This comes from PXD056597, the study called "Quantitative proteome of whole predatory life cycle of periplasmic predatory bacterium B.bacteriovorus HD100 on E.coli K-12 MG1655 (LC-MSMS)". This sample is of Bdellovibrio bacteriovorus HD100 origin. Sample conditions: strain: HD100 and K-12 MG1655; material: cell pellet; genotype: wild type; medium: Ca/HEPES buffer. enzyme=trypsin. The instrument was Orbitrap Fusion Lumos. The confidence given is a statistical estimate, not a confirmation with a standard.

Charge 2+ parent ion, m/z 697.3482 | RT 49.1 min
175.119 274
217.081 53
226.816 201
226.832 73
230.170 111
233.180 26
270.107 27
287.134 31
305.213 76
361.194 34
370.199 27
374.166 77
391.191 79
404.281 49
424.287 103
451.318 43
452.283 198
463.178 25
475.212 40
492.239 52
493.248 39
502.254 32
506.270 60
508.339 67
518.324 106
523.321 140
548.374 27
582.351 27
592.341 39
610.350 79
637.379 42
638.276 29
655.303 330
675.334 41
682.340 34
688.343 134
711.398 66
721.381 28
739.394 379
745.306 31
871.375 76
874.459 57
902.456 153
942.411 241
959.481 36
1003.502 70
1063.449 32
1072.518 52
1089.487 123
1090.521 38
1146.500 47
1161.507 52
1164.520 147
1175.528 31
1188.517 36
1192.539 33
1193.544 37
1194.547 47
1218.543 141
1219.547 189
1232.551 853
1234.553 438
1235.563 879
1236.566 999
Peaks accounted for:
  175.119 y1
  287.134 y2-NH3
  305.213 whole tag
  374.166 y3-NH3
  391.191 y3
  424.287 a1
  452.283 b1
  475.212 y4-NH3
  492.239 y4
  523.321 b2
  582.351 a3
  592.341 b3-H2O
  610.350 b3
  638.276 y5-NH3
  655.303 y5
  688.343 precursor-H2O++
  711.398 a4
  721.381 b4-H2O
  739.394 b4
  871.375 y7
  874.459 a5
  902.456 b5
  942.411 y8
  1003.502 b6
  1072.518 b7-H2O
  1090.521 b7
Sequence: [TMTpro]-FASEYTSER [secure]
Precursor mass error: -2.0 ppm; Intensity explained: 35%; From protein: Ribonuclease Y 1 (rny1, Q6MNQ3); Precursor neutral mass: 1392.682 Da